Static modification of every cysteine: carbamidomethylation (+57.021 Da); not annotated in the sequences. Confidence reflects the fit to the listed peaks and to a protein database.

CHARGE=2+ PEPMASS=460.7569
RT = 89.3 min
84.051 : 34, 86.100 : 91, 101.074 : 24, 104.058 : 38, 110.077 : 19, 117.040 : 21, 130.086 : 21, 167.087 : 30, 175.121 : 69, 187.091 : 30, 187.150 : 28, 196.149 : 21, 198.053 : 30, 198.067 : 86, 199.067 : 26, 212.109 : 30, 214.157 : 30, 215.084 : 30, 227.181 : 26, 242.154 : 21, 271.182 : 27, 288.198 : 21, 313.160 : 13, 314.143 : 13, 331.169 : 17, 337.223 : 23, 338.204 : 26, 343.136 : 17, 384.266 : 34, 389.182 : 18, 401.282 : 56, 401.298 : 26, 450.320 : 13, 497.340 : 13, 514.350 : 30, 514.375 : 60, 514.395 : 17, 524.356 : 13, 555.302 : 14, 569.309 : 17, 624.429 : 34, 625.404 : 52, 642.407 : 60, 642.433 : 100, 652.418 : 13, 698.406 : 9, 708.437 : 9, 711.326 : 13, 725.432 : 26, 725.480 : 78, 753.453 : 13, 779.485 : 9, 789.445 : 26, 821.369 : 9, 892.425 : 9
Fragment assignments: y1 +R at 175.121, y2 +I at 288.198, y3 +L at 401.282, y4 +I at 514.375, y5 +Q at 642.433, y6 +M[+15.9949] at 789.445, y2-NH3 at 271.182, y3-NH3 at 384.266, y4-NH3 at 497.340, y5-NH3 at 625.404, b2-CH4SO at 215.084, b5-CH4SO at 569.309, M[+15.9949]QI internal at 389.182
Proposed sequence: MM[+15.9949]QILIR
Assignment confidence: 0.60
Also possible: M[+15.9949]MQILIR (confidence 0.40)
Protein: Chaperone protein ClpB (clpB, P71404)
Taxon: Helicobacter pylori

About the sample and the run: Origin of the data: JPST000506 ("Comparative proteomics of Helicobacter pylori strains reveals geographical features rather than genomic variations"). Sample conditions: organism: Helicobacter pylori. Enzyme: trypsin.